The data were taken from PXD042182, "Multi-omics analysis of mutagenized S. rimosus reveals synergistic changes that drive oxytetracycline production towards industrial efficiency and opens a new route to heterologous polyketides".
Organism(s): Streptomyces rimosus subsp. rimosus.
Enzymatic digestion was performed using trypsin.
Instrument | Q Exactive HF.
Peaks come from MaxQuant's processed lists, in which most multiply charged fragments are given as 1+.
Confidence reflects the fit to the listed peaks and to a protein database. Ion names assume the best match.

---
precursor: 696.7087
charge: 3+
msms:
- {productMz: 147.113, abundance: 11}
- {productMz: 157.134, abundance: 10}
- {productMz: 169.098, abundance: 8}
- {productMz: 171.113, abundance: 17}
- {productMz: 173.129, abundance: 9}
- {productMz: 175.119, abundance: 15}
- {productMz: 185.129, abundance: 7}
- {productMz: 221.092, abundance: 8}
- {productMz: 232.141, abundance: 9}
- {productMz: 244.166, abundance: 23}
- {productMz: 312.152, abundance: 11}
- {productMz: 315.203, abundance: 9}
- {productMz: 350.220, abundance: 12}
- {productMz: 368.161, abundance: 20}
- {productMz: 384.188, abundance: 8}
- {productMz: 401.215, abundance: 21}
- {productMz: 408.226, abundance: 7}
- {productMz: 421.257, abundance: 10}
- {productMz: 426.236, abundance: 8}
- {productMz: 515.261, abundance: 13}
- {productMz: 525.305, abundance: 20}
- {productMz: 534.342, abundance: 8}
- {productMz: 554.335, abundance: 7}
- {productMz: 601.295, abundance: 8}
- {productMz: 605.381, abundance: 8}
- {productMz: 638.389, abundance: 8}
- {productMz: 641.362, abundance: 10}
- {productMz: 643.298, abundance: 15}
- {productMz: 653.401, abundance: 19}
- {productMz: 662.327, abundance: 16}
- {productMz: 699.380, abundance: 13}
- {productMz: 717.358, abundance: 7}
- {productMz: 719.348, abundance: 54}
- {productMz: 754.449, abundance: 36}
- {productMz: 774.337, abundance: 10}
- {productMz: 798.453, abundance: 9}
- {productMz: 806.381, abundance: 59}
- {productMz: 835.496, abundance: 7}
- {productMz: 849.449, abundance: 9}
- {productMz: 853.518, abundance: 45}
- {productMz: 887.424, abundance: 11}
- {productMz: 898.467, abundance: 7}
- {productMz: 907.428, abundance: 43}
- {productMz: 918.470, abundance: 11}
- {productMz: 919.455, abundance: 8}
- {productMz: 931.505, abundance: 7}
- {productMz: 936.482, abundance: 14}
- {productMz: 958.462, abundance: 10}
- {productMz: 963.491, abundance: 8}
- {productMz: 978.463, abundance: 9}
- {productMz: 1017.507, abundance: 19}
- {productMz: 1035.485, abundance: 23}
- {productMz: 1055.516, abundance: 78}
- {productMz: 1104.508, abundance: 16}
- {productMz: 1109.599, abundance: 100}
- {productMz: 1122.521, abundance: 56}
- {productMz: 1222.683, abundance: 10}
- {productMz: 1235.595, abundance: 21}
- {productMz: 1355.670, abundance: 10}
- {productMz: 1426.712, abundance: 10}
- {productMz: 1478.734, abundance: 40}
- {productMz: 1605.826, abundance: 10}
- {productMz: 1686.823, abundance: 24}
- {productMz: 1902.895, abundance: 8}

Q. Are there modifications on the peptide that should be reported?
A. None.

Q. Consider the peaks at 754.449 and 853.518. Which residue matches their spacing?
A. For a gap of 99.069, the match is valine (V), with residue mass 99.068.

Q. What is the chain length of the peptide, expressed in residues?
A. Length: 21 residues.

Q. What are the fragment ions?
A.
175.119 y1+
401.215 y3+
515.261 y4+
662.327 y5+
719.348 y6+
806.381 y7+
907.428 y8+
978.463 y9+
1035.485 y10+
1122.521 y11+
1235.595 y12+
1605.826 y16+
641.362 b7+
754.449 b8+
853.518 b9+
384.188 y3-NH3+
1104.508 y11-H2O+
173.129 a2+
426.236 internal PGGTL
525.305 internal PGGTLV

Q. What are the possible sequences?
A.
  SLKPGGTLVISGATSGFNPER, high, 99%

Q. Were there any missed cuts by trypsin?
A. Zero missed sites.